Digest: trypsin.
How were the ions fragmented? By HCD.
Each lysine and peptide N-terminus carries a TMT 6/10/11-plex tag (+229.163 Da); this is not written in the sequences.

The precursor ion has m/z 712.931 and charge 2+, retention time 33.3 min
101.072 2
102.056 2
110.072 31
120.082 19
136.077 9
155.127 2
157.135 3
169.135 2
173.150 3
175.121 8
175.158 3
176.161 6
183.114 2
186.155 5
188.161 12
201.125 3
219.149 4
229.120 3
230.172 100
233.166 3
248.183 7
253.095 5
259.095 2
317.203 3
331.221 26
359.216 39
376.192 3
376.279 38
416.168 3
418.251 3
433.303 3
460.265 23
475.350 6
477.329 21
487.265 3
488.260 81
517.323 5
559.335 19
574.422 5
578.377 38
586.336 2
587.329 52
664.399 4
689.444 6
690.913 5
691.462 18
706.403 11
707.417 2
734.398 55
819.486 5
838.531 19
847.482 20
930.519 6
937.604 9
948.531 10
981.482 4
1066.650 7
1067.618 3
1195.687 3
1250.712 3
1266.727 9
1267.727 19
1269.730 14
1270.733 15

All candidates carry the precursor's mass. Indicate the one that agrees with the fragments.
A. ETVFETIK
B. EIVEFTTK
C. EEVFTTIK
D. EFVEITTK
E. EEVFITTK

Which one? E, EEVFITTK. Looking at matched b and y ions, we get 6 for A, 7 for B, 9 for C, 9 for D and 13 for E.

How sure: 99%
Fragment matches:
- 102.056: imm. E
- 120.082: imm. F
- 201.125: internal-EV-CO
- 229.120: internal-EV
- 230.172: tag ion
- 331.221: a(1)
- 359.216: b(1)
- 376.192: internal-EVF
- 376.279: y(1)
- 460.265: a(2)
- 477.329: y(2)
- 488.260: b(2)
- 559.335: a(3)
- 578.377: y(3)
- 587.329: b(3)
- 691.462: y(4)
- 706.403: a(4)
- 734.398: b(4)
- 819.486: a(5)
- 838.531: y(5)
- 847.482: b(5)
- 930.519: b(6)-H2O
- 937.604: y(6)
- 948.531: b(6)
- 1066.650: y(7)